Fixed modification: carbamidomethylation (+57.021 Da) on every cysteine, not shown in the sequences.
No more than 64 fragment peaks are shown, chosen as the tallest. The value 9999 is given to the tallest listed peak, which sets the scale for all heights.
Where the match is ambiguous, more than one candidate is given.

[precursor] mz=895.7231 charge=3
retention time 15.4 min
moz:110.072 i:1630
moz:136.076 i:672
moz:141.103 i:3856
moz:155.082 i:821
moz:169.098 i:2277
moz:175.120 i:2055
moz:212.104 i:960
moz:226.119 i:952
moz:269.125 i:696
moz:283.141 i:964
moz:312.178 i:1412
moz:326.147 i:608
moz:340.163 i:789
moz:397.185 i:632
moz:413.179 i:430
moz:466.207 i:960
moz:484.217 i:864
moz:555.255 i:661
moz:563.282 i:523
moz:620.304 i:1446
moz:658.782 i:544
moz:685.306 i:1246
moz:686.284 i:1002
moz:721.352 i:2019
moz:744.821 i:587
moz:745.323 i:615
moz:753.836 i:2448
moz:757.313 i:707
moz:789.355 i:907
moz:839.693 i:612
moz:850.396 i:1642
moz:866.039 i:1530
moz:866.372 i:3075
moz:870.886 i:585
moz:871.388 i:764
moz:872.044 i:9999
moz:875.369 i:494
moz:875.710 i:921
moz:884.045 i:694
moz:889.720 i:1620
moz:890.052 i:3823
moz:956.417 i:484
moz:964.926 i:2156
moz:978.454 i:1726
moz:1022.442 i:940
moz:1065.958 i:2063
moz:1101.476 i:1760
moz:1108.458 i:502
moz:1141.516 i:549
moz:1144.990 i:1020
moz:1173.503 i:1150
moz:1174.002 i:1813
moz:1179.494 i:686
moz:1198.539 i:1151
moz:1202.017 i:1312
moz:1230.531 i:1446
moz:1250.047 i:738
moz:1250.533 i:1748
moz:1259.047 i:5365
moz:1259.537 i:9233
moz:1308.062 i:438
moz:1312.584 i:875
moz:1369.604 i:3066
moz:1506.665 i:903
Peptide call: APGGGGSASDSTYAHGNGYQETGGGHHR (confidence 0.99)
PTMs: none
Formula: C109H157N39O42
Precursor error: +4.7 ppm
Explained intensity: 76%
Protein: E3 ubiquitin-protein ligase ZNRF1 (ZNRF1, Q8ND25)
Protein positions: 85-112
Organism: Homo sapiens
Annotated peaks:
872.044 → y27^3
141.103 → a2
890.052 → parent-17^3
1369.604 → y13
753.836 → y14^2
169.098 → b2
964.926 → y18^2
1065.958 → y20^2
175.120 → y1
721.352 → y7
1174.002 → y23^2+i
1101.476 → y21^2
1250.533 → y26-17^2
978.454 → y9
850.396 → y8
110.072 → immonium H
889.720 → parent-18^3
620.304 → y6
1230.531 → y25^2
312.178 → y2
1202.017 → y24^2
685.306 → y13^2
1198.539 → y11
1173.503 → y23^2
1144.990 → y22^2
283.141 → b4
212.104 → int. PGG
466.207 → b7-18
226.119 → b3
1022.442 → y19^2
789.355 → y15^2
1506.665 → y14
1312.584 → y12
484.217 → b7
155.082 → int. PG
340.163 → b5
871.388 → y16^2+i
757.313 → b10
269.125 → int. PGGG
1179.494 → b14
136.076 → immonium Y
555.255 → b8
397.185 → b6
745.323 → y14-17^2
839.693 → y26^3
326.147 → int. PGGGG
870.886 → y16^2
1141.516 → y10
658.782 → b15^2
563.282 → y5
1108.458 → b13
956.417 → y18-17^2
413.179 → int. PGGGGS

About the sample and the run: Organism of origin: Homo sapiens. Proteolysis was carried out with trypsin. The data were collected using HCD fragmentation.